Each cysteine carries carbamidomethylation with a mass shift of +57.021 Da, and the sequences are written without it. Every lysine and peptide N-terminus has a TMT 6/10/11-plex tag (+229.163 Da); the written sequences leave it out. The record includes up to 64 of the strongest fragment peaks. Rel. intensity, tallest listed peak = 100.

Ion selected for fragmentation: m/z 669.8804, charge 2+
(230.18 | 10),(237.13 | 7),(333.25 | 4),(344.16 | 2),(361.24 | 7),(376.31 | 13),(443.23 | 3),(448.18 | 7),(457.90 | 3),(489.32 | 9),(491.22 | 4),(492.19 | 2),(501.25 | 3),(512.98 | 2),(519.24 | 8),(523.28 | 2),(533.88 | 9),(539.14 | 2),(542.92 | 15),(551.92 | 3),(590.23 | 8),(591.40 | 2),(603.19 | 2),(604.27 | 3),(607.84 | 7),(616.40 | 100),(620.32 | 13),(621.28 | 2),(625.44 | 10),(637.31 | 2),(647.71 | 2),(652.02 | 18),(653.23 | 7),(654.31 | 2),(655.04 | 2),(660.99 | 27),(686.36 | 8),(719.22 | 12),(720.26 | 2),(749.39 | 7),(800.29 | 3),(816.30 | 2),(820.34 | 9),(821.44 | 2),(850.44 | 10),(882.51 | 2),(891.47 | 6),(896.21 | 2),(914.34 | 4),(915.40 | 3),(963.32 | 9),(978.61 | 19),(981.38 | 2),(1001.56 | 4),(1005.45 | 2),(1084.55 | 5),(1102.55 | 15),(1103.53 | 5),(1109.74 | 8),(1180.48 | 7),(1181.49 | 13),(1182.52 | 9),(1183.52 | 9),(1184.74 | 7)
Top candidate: MSAAEMLK [0.99]
Modified residues: only the fixed ones | Theoretical neutral mass: 1337.7453 Da | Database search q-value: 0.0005 | Source protein: NHS-like protein 1 (NHSL1, Q5SYE7) | Protein positions: 1440-1447 | Species: Homo sapiens | Residues the ladder does not order: none
Peak assignments: [(333.25, "a1"), (361.24, "b1"), (376.31, "y1"), (448.18, "b2"), (489.32, "y2"), (491.22, "a3"), (501.25, "b3-H2O"), (519.24, "b3"), (590.23, "b4"), (591.40, "b4 13C"), (620.32, "y3"), (621.28, "y3 13C"), (660.99, "precursor-H2O++"), (719.22, "b5"), (720.26, "b5 13C"), (749.39, "y4"), (820.34, "y5"), (821.44, "y5 13C"), (850.44, "b6"), (891.47, "y6"), (963.32, "b7"), (978.61, "y7")]

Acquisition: The sample was taken from Homo sapiens. Sample details: material: cells (streptavidin-enriched proximity-labeled proteins); genotype: doxycycline-inducible AT1R-APEX overexpression; extract: biotin-streptavidin enrichment; method: TMT multiplexed labeling, Orbitrap. The proteins had been digested by trypsin. Acquired with CID fragmentation. Fragment masses are of low resolution, good to about 0.5 m/z.